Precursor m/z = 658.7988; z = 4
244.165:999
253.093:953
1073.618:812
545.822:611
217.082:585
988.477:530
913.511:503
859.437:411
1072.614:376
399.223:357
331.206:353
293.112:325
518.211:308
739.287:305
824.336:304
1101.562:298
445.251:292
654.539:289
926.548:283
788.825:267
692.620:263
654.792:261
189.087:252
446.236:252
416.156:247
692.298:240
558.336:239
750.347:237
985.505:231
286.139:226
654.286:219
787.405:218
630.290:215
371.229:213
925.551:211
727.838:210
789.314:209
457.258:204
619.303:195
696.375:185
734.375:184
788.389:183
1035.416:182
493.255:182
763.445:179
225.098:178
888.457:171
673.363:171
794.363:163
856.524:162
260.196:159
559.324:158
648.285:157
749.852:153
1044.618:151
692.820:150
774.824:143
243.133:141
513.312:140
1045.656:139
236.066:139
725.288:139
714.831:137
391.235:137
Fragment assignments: none
Candidate sequences: no peptide assigned

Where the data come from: Species in the dataset: Homo sapiens and Mus musculus. The digestion used trypsin. For these measurements the instrument was Q Exactive.